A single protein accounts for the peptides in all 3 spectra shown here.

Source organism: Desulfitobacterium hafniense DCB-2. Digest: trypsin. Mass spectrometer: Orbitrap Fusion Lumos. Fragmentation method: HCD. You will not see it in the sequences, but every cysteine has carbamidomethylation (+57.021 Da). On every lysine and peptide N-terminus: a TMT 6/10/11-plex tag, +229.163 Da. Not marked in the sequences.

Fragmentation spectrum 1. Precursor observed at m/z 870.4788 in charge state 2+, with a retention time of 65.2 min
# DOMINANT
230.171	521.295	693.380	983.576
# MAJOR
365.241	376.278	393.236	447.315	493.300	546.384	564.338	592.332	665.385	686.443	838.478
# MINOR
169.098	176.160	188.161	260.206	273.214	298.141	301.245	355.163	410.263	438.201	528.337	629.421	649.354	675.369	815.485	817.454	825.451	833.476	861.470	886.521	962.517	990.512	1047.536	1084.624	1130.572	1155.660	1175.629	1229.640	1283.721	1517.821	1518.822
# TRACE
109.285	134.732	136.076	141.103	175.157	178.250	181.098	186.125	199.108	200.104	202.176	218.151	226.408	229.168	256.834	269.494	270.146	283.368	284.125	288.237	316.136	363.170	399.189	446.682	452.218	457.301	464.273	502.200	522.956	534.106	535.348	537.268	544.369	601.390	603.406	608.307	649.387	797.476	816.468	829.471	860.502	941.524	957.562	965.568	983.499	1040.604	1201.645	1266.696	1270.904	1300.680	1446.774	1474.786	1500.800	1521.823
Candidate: YQATPAEGM(ox)VAK 99%
Assignments:
376.278	y1
447.315	y2
546.384	y3
393.236	b1
521.295	b2
592.332	b3
693.380	b4
861.470	b6
990.512	b7
1047.536	b8
629.421	y4-CH4SO
686.443	y5-CH4SO
815.485	y6-CH4SO
886.521	y7-CH4SO
983.576	y8-CH4SO
1084.624	y9-CH4SO
1155.660	y10-CH4SO
1201.645	y10-H2O
1283.721	y11-CH4SO
675.369	b4-H2O
1130.572	b9-CH4SO
1229.640	b10-CH4SO
1300.680	b11-CH4SO
365.241	a1
493.300	a2
564.338	a3
665.385	a4
833.476	a6
962.517	a7
838.478	parent-CH4SO^2
141.103	int(PA-CO)
169.098	int(PA)
181.098	int(TP-H2O)
199.108	int(TP)
200.104	int(QA)
270.146	int(ATP)
298.141	int(PAE)
355.163	int(PAEG)
399.189	int(TPAE)
502.200	int(PAEGM(ox))
136.076	imm(Y)
230.171	cleaved tag

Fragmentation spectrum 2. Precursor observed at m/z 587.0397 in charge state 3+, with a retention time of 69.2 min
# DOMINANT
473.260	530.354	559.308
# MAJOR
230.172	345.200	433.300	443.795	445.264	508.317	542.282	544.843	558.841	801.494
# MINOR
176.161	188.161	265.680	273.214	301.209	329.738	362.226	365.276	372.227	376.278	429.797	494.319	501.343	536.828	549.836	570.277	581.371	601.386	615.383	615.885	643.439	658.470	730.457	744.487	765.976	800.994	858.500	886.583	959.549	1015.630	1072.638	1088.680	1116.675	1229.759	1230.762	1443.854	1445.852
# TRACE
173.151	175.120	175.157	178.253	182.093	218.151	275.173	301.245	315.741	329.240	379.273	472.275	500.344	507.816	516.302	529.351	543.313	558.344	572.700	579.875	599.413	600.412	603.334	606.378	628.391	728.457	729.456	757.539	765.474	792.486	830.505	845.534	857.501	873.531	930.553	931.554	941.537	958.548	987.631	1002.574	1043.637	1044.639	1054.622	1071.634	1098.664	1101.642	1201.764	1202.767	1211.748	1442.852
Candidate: AKVEETLPGK 99%
Assignments:
376.278	y1
433.300	y2
530.354	y3
265.680	y3^2
643.439	y4
744.487	y5
873.531	y6
1002.574	y7
1101.642	y8
301.209	b1
658.470	b2
329.738	b2^2
757.539	b3
379.273	b3^2
886.583	b4
443.795	b4^2
1015.630	b5
508.317	b5^2
1116.675	b6
558.841	b6^2
1229.759	b7
615.383	b7^2
1098.664	b6-H2O
549.836	b6-H2O^2
1211.748	b7-H2O
606.378	b7-H2O^2
273.214	a1
987.631	a5
1088.680	a6
1201.764	a7
230.172	cleaved tag
615.885	b7^2 13C
1202.767	a7 13C
1230.762	b7 13C

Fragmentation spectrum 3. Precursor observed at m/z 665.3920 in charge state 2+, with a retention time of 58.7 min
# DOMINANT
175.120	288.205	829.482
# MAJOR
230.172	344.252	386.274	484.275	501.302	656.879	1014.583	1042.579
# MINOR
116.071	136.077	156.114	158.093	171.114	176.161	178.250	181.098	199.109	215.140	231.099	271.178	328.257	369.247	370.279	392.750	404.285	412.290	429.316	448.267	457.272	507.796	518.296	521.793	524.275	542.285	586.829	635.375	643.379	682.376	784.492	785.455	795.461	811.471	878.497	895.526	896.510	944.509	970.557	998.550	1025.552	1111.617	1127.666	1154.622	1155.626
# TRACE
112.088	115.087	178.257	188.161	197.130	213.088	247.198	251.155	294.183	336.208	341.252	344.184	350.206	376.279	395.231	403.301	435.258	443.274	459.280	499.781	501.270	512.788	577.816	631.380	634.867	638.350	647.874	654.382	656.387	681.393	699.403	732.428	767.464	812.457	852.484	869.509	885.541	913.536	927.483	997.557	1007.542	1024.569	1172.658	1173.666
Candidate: RDPTITEIR 99%
Assignments:
175.120	y1
288.205	y2
518.296	y4
631.380	y5
732.428	y6
829.482	y7
944.509	y8
386.274	b1
501.302	b2
699.403	b4
350.206	b4^2
913.536	b6
457.272	b6^2
1042.579	b7
521.793	b7^2
158.093	y1-NH3
271.178	y2-NH3
501.270	y4-NH3
811.471	y7-H2O
812.457	y7-NH3
927.483	y8-NH3
484.275	b2-NH3
681.393	b4-H2O
682.376	b4-NH3
795.461	b5-NH3
895.526	b6-H2O
896.510	b6-NH3
448.267	b6-H2O^2
1024.569	b7-H2O
1025.552	b7-NH3
512.788	b7-H2O^2
885.541	a6
1014.583	a7
656.387	parent-H2O^2
656.879	parent-NH3^2
171.114	int(PT-CO)
181.098	int(PT-H2O)
197.130	int(TI-H2O)
199.109	int(PT)
213.088	int(DP)
215.140	int(TI)
231.099	int(TE)
344.184	int(ITE)
542.285	int(PTITE)
112.088	imm(R-NH3)
230.172	cleaved tag

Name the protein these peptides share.
Phosphoribosylformylglycinamidine synthase (Dhaf_1471, B8FNZ8).

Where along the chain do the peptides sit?
RDPTITEIR (211-219), AKVEETLPGK (375-384), YQATPAEGMVAK (709-720).

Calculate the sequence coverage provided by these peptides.
covered=31; length=1284 residues; coverage=2%